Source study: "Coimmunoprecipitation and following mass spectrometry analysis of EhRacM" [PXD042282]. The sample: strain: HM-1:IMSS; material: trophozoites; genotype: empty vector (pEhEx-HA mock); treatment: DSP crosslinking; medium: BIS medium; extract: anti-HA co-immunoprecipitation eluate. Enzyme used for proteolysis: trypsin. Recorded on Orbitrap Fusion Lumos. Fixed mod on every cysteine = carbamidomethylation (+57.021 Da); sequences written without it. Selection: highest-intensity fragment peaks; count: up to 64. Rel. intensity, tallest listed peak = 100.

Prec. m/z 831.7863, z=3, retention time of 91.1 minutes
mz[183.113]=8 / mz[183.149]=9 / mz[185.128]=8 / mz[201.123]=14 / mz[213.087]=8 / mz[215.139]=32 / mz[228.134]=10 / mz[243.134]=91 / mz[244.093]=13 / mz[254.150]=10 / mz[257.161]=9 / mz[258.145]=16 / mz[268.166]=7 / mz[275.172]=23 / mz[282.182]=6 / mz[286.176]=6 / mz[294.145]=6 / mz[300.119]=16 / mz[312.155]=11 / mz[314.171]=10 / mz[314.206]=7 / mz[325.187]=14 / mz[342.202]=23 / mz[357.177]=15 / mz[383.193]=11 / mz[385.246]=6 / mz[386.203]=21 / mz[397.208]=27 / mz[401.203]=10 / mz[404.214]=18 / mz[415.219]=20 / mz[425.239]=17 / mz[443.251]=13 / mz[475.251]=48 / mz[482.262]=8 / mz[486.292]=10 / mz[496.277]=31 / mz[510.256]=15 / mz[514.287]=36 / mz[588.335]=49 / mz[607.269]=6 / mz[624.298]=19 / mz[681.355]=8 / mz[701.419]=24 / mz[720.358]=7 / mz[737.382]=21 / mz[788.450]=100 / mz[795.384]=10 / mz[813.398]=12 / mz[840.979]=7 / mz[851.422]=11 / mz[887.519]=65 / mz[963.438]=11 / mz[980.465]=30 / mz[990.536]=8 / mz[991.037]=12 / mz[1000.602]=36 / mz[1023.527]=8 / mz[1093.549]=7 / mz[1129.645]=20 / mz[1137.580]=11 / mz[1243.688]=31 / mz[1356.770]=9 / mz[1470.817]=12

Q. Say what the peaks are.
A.
  183.113 VT-H2O internal
  185.128 IA internal
  201.123 VT internal
  213.087 PD internal
  215.139 a2
  228.134 IN internal
  243.134 b2
  244.093 NE internal
  257.161 y2-H2O
  258.145 y2-NH3
  275.172 y2
  300.119 PDS internal
  314.171 IAE internal
  314.206 a3
  325.187 PIN internal
  342.202 b3
  357.177 LNE internal
  385.246 SIIA internal
  386.203 y3-H2O
  401.203 EVTA internal
  404.214 y3
  425.239 b4-H2O
  443.251 b4
  475.251 y4
  486.292 a5
  496.277 b5-H2O
  510.256 PDSPI internal
  514.287 b5
  588.335 y5
  624.298 PDSPIN internal
  681.355 PINLNE internal
  701.419 y6
  788.450 y7
  795.384 b8-H2O
  813.398 b8
  840.979 y15^2
  887.519 y8
  990.536 y18^2
  991.037 y18^2 13C
  1000.602 y9
  1023.527 b10
  1129.645 y10
  1137.580 b11
  1243.688 y11
  1356.770 y12
  1470.817 y13

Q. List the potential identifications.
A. LEVTAPDSPINLNELVSIIAEQK 99%

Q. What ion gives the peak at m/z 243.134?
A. m/z 243.134, ion b2, the first 2 residues (LE), charge 1+.

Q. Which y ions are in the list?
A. y2, y3, y4, y5, y6, y7, y8, y9, y10, y11, y12, y13, y15 and y18.